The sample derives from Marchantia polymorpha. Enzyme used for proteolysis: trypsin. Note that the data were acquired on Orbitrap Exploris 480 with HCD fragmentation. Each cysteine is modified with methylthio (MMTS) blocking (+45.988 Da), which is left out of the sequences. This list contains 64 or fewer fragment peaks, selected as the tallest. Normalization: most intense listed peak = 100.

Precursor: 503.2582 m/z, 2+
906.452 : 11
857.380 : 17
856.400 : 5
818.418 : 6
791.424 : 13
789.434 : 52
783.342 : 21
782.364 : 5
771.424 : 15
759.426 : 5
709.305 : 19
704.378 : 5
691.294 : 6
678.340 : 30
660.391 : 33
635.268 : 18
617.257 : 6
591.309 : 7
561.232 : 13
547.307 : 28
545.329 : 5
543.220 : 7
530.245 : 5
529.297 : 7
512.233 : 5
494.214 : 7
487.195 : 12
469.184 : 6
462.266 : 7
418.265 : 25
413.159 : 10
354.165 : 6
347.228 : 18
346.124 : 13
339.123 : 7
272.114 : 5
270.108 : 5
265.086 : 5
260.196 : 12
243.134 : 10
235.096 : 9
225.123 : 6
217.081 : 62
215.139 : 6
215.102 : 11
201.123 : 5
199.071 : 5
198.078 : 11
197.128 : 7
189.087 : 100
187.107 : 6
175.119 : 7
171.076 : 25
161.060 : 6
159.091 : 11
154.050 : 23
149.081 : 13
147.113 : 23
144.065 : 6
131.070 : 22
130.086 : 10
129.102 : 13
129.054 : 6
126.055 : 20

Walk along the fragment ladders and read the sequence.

Charge 2+ and m/z 503.2582 put the neutral mass of the precursor at 1004.502 Da.

y-ion ladder, read starting at the C-terminus, from H2O plus a proton (19.018):
y1 147.113: +128.095 = K
y2 260.196: +113.083 = L/I
y3 347.228: +87.032 = S
y4 418.265: +71.037 = A
y5 547.307: +129.042 = E
y6 660.391: +113.084 = L/I
y7 789.434: +129.043 = E
How far from the last y ion to MH+? 216.08 = a mass that would fit D + T, or E + S

Series: b; read from: N-terminus; start: a proton (1.007):
b2 217.081: +216.074 = a mass that would fit D + T, or E + S
b3 346.124: +129.043 = E

Combined: [gap 216.074]ELEASLK. These steps give only the mass of each gap. Any L could be I.

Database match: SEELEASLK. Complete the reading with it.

The gap of 216.074 is SE, calculated 216.075.
Whole peptide: calculated 1004.503 Da, measured 1004.502.

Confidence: near certain, 99%
Explained peaks: y1-H2O 129.102, y1-NH3 130.086, y1 147.113, a2 189.087, b2-H2O 199.071, y4-NH3^2+ 201.123, int. EL-CO 215.139, b2 217.081, int. EL-H2O 225.123, int. EL 243.134, y2 260.196, b3 346.124, y3 347.228, y4 418.265, y5-H2O 529.297, y5 547.307, y6 660.391, y7-H2O 771.424, y7 789.434